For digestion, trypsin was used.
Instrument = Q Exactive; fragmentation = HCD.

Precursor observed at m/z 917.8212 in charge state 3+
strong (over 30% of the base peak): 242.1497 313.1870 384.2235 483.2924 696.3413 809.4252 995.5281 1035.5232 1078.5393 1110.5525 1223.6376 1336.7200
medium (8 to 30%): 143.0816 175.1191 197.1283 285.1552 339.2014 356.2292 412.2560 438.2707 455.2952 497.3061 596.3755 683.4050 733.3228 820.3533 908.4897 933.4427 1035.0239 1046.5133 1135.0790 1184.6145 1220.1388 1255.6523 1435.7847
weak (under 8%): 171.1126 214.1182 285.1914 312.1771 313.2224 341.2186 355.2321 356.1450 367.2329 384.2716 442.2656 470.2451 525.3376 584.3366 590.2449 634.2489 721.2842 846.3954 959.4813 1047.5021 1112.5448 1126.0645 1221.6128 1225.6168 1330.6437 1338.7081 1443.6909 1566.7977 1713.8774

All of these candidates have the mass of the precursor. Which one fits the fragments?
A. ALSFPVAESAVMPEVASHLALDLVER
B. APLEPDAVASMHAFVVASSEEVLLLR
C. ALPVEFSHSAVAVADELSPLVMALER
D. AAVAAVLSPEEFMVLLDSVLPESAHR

D = AAVAAVLSPEEFMVLLDSVLPESAHR. b and y ions matched: 1 for A, 1 for B, 1 for C and 24 for D.

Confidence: firm
Annotation: b2 (143.0816), int(AV) (171.1126), y1 (175.1191), b3 (242.1497), a4 (285.1914), y2 (312.1771), b4 (313.1870), int(VAAV) (341.2186), int(AAVL) (355.2321), int(PEE) (356.1450), a5 (356.2292), b5 (384.2235), a6 (455.2952), y4 (470.2451), b6 (483.2924), b7 (596.3755), int(PEEFM) (634.2489), b8 (683.4050), y6 (696.3413), int(PEEFMV) (733.3228), y7 (809.4252), y8 (908.4897), y9 (995.5281), y18 2+ (1035.0239), y18 2+ M+1 (1035.5232), y19 2+ (1078.5393), y10 (1110.5525), y20-H2O 2+ (1126.0645), y20 2+ (1135.0790), y21 2+ (1184.6145), y22 2+ (1220.1388), y11 (1223.6376), y23 2+ (1255.6523), y12 (1336.7200), y13 (1435.7847)